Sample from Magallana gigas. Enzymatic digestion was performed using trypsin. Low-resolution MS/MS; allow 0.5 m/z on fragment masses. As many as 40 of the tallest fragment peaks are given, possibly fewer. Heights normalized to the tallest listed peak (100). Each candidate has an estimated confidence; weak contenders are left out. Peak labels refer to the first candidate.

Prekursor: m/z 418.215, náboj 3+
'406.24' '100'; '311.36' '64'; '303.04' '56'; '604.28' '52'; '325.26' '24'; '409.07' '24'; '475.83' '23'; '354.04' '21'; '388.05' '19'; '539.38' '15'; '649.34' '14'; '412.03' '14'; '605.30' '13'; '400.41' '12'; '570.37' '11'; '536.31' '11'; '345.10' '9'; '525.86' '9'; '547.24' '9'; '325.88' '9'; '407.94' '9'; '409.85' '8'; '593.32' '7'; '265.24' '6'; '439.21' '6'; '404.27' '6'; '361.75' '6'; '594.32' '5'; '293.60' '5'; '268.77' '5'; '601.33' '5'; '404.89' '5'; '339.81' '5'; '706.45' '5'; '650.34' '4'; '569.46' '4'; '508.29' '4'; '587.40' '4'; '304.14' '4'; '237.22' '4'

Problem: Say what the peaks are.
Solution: [(303.04, "y2 or y5^2+"), (604.28, "y5"), (325.26, "b6^2+"), (475.83, "b9^2+"), (354.04, "b7^2+"), (649.34, "b6"), (605.30, "y5 M+1"), (536.31, "b5"), (547.24, "y4"), (407.94, "y7^2+"), (439.21, "b4"), (268.77, "b5^2+"), (706.45, "b7"), (650.34, "b6 M+1")]

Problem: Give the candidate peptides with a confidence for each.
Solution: STHIPIGEDQR
Probability correct: 0.99

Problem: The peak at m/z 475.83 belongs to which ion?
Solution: The ion observed at m/z 475.83 is b9^2+. It represents the first 9 residues (STHIPIGED), charge 2+.

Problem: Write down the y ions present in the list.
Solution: y4, y5 and y7.